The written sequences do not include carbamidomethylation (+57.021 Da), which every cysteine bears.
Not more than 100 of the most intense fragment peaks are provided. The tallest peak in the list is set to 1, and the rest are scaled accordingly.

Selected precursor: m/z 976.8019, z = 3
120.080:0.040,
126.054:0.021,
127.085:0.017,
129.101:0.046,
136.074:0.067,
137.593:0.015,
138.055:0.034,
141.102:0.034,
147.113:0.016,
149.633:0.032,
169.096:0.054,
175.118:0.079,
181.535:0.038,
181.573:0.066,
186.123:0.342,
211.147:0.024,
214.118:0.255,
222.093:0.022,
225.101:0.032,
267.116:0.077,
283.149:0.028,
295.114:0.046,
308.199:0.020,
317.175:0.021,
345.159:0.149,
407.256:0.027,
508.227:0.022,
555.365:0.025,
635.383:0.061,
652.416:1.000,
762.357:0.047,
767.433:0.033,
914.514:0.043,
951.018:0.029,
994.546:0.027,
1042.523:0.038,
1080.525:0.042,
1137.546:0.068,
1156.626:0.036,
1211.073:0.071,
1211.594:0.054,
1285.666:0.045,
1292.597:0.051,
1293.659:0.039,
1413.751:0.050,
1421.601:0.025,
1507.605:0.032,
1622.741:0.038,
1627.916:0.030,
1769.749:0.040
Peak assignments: {"175.118": "y1", "555.365": "y5", "652.416": "y6", "767.433": "y7", "914.514": "y8", "1156.626": "y10", "1285.666": "y11", "1413.751": "y12", "1080.525": "y20++", "1137.546": "y21++", "1211.073": "y22++", "214.118": "b2", "345.159": "b3", "508.227": "b4", "1292.597": "b23++", "635.383": "y6-NH3", "186.123": "a2", "267.116": "int(MY-CO)", "295.114": "int(MY)", "308.199": "int(PPI)", "120.080": "imm(F)", "136.074": "imm(Y)"}
Sequence: NVMYFNGN[+0.9840]SDASTIKENQFDPPIVAR - 0.50; else NVMYFN[+0.9840]GNSDASTIKENQFDPPIVAR - 0.40
Positional isomers that this scan does not fully resolve.
Protein's organism: Homo sapiens | Precursor neutral mass: 2927.384 Da

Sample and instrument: Sampled organism(s): Homo sapiens. The protease used was trypsin. The instrument was Orbitrap Eclipse, and the fragmentation method was HCD.